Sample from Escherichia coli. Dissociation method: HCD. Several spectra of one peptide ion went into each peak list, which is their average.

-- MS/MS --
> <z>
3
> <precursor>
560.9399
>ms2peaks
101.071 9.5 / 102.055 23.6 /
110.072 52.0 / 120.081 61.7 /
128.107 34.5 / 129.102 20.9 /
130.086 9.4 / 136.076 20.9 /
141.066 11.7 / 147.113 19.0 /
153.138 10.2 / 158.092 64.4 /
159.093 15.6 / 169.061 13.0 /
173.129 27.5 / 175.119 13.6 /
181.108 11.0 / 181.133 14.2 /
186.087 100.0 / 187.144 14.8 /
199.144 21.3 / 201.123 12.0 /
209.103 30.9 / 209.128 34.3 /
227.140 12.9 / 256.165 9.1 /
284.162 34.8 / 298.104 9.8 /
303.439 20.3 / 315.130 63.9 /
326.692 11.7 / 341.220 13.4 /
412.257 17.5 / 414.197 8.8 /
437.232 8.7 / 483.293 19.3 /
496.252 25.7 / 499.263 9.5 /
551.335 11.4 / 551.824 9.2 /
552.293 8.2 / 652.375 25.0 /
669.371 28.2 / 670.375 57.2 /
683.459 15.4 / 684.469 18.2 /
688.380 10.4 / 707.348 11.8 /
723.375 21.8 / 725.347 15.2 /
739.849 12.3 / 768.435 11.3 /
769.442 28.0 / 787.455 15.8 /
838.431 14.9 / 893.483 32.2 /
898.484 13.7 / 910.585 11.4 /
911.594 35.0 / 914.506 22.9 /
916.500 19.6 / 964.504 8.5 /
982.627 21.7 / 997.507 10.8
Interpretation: M[Oxidation]ETYAVFGNPIAHSK
Conf.: uncertain
Also possible: n/a
Fragment matches: E immonium 102.055 | H immonium 110.072 | F immonium 120.081 | y1-H2O 129.102 | y1-NH3 130.086 | Y immonium 136.076 | y1 147.113 | y6++ 326.692 | y6 652.375